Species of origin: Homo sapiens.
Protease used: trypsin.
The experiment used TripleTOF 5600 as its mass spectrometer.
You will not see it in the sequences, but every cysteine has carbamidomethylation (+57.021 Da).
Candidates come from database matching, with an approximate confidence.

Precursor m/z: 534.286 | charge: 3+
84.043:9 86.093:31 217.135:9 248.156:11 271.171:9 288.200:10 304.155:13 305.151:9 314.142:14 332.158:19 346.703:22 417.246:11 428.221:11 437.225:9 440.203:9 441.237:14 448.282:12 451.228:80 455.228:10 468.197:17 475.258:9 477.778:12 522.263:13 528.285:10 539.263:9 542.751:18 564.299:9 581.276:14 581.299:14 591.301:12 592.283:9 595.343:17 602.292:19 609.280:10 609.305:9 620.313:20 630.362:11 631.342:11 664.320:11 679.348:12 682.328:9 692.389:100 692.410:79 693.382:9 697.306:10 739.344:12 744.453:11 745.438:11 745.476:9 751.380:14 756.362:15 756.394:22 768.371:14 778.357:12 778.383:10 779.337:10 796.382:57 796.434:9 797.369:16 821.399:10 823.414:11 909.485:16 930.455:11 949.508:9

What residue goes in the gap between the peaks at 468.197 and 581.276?
Taking the difference yields 113.079, in agreement with leucine or isoleucine (L/I), residue mass 113.084.

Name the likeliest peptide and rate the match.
{"VCAHITNIPFSITK": "very high"}

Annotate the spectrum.
Imm-L/I	86.093
y2	248.156
int. PFS	332.158
y6²⁺	346.703
a4	440.203
y4	448.282
b8²⁺	455.228
b4	468.197
prec-H2O³⁺	528.285
b5	581.276
y5	595.343
b6-H2O	664.320
b6	682.328
y6	692.389
y13²⁺	751.380
a7	768.371
b7-H2O	778.357
b7-NH3	779.337
b7	796.382

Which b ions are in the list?
b4, b5, b6, b7 and b8.

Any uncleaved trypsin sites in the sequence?
Count: 0.